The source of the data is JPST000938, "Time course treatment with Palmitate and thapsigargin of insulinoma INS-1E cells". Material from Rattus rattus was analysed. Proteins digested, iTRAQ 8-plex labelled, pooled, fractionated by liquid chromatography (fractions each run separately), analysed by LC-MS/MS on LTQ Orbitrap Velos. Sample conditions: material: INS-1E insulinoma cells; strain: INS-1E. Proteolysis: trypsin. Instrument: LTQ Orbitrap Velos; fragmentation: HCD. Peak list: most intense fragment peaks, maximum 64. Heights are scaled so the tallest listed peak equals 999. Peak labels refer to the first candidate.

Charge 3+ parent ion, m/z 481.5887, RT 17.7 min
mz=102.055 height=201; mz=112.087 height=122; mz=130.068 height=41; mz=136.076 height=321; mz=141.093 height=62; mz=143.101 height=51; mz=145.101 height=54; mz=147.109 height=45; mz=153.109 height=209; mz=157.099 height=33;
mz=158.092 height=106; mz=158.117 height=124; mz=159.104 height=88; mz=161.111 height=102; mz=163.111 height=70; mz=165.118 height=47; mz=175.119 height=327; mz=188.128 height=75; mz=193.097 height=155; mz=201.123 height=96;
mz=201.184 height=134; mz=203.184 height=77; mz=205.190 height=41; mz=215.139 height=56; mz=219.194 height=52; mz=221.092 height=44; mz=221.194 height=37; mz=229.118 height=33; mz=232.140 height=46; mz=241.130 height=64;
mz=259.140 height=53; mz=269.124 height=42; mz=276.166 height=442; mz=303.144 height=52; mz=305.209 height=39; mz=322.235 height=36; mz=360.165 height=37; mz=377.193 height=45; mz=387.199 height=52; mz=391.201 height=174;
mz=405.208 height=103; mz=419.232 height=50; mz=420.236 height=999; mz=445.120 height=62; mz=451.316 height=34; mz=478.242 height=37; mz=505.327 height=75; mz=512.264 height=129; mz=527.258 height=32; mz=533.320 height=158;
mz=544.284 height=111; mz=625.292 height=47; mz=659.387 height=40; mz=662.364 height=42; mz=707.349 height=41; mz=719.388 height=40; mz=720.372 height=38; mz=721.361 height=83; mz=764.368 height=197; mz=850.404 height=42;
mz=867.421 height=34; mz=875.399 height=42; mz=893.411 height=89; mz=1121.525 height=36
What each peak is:
- y1+ +R, 175.119
- y2+ +T, 276.166
- y3+ +E, 405.208
- y6++ +GYR, 391.201
- y8++ +LE, 512.264
- b1+ +[+304.2054]-D, 420.236
- b2+ +L, 533.320
- b3+ +E, 662.364
- b4+ +G, 719.388
- y1-NH3+, 158.092
- y2-NH3+, 259.140
- y3-H2O+, 387.199
- y4-NH3+, 544.284
- y5-NH3+, 707.349
- y6-NH3+, 764.368
- y7-NH3+, 893.411
- a2+, 505.327
- int(GY-CO), 193.097
- int(GY), 221.092
- int(GYR), 377.193
- immonium E, 102.055
- immonium R-NH3, 112.087
- immonium Y, 136.076
- tag ion, 305.209
Putative IDs:
#1 [+304.2054]-DLEGYRETR - 0.99
Modifications: an iTRAQ 8-plex tag on the N-terminus
Chemical formula: C54[13C]7H99N18[15N]O21
Theoretical neutral mass: 1441.7468 Da
Precursor mass error: -1.8 ppm
Share of listed intensity explained: 63%
Backbone bonds with an ion: 7 of 8
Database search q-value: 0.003
Order not fixed by the main ion series: Y5-R6